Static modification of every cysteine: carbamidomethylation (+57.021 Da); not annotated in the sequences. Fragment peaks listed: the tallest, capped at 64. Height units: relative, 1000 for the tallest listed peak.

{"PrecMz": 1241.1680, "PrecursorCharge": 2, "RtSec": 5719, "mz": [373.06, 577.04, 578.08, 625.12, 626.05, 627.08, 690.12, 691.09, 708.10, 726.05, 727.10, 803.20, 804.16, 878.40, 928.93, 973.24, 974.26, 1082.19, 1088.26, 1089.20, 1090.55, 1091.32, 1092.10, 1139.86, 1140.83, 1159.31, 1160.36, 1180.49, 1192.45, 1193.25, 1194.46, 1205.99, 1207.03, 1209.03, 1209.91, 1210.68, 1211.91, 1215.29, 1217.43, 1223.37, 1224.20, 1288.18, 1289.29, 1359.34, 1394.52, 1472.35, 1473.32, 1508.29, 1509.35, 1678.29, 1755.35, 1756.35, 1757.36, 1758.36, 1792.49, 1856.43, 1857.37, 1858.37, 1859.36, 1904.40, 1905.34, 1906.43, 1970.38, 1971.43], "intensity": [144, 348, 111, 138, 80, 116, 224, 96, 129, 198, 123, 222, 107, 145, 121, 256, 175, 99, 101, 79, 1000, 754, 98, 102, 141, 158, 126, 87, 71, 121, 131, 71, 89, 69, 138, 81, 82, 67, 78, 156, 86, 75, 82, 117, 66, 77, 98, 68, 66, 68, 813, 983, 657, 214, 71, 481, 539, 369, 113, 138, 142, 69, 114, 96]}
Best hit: SDVPIITPGELAEADGLLLGFPTR (0.99)
Chemical formula: C112H181N27O36; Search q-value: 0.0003; Observed mass: 2480.321 Da; Stretches of unproven order: S1-D2, P4-I6, P8-E10, G16-L17, G20-F21, P22-R24
Explained peaks:
y3: 373.06
y5: 577.04
y5 M+1: 578.08
b6: 625.12
y6: 690.12
y6 M+1: 691.09
b7-H2O: 708.10
b7: 726.05
y7: 803.20
y7 M+1: 804.16
y17²⁺: 878.40
y18²⁺: 928.93
y9: 973.24
y9 M+1: 974.26
y10: 1088.26
y10 M+1: 1089.20
y21²⁺: 1090.55
y22²⁺: 1139.86
y11: 1159.31
y11 M+1: 1160.36
b12: 1193.25
y13: 1359.34
y14: 1472.35
b15: 1508.29
b15 M+1: 1509.35

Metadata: The proteins were cleaved with trypsin. The experiment used CID for fragmentation. Fragment m/z values are accurate only to about 0.5.